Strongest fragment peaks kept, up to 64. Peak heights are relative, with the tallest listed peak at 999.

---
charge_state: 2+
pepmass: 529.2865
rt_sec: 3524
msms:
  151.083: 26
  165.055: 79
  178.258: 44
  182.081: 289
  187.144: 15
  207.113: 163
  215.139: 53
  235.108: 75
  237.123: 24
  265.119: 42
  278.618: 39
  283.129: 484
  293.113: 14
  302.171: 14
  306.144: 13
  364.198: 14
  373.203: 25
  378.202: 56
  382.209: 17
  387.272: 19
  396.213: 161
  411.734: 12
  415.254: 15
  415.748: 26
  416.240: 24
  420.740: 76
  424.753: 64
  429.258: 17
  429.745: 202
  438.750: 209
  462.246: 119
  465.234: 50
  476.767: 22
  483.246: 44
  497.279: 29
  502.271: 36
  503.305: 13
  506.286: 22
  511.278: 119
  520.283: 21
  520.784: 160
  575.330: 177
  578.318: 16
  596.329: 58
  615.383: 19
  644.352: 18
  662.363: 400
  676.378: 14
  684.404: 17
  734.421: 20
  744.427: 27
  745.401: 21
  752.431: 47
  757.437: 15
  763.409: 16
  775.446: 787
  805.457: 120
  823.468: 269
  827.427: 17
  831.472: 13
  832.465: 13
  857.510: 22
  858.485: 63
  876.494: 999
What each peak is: y1 182.08, y2 283.13, y3 396.21, y4 483.25, y5 596.33, y6 752.43, y7 823.47, b2 235.11, b3 306.14, b4 462.25, b5 575.33, b6 662.36, b7 775.45, b8 876.49, b8++ 438.75, y2-H2O 265.12, y3-H2O 378.20, y4-H2O 465.23, y5-H2O 578.32, y6-H2O 734.42, y7-H2O 805.46, y8-H2O++ 476.77, b6-H2O 644.35, b7-H2O 757.44, b8-H2O 858.49, b8-H2O++ 429.75, a2 207.11, parent-H2O++ 520.28, internal LT-CO 187.14, internal LT 215.14, internal SLT 302.17, internal LSLT 415.25
Leading candidate: SFARLSLTY, probability 99%
Modifications: none; Chemical formula: C49H76N12O14; Calculated mass: 1056.5604 Da; Precursor mass error: -1.8 ppm; Share of listed intensity explained: 82%; Backbone bonds with an ion: 7 of 8; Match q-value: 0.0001; Protein: V-type proton ATPase subunit S1 (ATP6AP1, Q15904); Location: 305-313; Taxon: Homo sapiens; Neutral mass: 1056.558 Da

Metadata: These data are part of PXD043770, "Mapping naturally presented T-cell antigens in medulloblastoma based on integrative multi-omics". Species sampled: Homo sapiens. Sample details: material: brain tumor tissue; clinical group: medulloblastoma; extract: HLA class I immunoprecipitation (W6/32). The peptides were measured without protease digestion. Acquired on Orbitrap Fusion Lumos with CID.